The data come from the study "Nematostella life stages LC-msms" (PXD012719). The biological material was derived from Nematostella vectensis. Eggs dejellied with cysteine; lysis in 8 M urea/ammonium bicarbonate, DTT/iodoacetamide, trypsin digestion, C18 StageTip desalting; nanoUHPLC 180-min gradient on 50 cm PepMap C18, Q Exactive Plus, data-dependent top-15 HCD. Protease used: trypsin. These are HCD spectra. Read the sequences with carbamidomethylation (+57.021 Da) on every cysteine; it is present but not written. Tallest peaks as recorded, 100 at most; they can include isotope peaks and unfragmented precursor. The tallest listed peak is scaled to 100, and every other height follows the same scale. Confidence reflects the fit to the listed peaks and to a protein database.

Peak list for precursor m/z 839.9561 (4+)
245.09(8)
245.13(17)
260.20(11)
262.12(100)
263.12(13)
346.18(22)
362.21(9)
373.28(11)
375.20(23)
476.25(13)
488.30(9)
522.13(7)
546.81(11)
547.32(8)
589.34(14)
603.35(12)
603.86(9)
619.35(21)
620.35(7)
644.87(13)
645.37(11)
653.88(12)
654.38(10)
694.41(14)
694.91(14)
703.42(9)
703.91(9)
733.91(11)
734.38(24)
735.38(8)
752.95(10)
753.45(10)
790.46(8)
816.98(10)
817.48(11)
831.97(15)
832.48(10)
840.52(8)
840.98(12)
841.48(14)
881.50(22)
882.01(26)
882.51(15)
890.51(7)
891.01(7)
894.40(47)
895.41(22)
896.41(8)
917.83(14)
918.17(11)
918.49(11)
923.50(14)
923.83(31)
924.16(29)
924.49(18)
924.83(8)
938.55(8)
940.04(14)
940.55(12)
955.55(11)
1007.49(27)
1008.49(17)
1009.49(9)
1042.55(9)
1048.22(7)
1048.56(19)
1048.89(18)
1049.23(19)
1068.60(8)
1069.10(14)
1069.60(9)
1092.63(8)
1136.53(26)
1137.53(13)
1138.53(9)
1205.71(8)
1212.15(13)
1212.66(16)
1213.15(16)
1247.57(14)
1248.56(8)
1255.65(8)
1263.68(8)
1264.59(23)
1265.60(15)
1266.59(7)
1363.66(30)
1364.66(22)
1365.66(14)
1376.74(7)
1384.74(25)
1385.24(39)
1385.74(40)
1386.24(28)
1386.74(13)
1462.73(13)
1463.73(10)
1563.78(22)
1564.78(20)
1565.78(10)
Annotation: 262.12 is int FN; 894.40 is y7; 1385.74 is y24(2+) 2nd isotope; 1385.24 is y24(2+) isotope; 923.83 is y24(3+) isotope; 1363.66 is y11; 924.16 is y24(3+) 2nd isotope; 1386.24 is y24(2+) 3rd isotope; 1007.49 is y8; 1136.53 is y9; 1384.74 is y24(2+); 734.38 is y6; 375.20 is int LFN; 1264.59 is y10; 1364.66 is y11 isotope; 895.41 is y7 isotope; 1563.78 is y13; 346.18 is int PFT; 619.35 is y5; 1564.78 is y13 isotope; 1048.56 is y27(3+) isotope; 1049.23 is y27(3+) 3rd isotope; 924.49 is y24(3+) 3rd isotope; 1048.89 is y27(3+) 2nd isotope; 1008.49 is y8 isotope; 245.13 is int PF; 1212.66 is y21(2+) isotope; 1213.15 is y21(2+) 2nd isotope; 831.97 is b15-H2O(2+); 1265.60 is y10 isotope; 923.50 is y24(3+); 1247.57 is y10-NH3; 589.34 is b5; 1365.66 is y11 2nd isotope; 1137.53 is y9 isotope; 1462.73 is y12; 476.25 is b4; 263.12 is int FN isotope; 1212.15 is y21(2+); 260.20 is y2; 373.28 is y3; 832.48 is b15-H2O(2+) isotope; 1463.73 is y12 isotope; 1565.78 is y13 2nd isotope; 1138.53 is y9 2nd isotope; 362.21 is b3; 488.30 is y4; 1009.49 is y8 2nd isotope; 1248.56 is y10-NH3 isotope; 896.41 is y7 2nd isotope; 735.38 is y6 isotope; 620.35 is y5 isotope; 1048.22 is y27(3+); 522.13 is int CDMD
Top candidate: TLFNIPFTPKVTLAHLTVVQELCDMDLLK, probability 0.99
Calculated mass: 3355.7924 Da | Error: +0.9 ppm | Bond coverage: 17 of 28 | From protein: Vitellogenin (NEMVEDRAFT_v1g205229, A7S177) | Protein positions: 477-505 | Observed mass: 3355.795 Da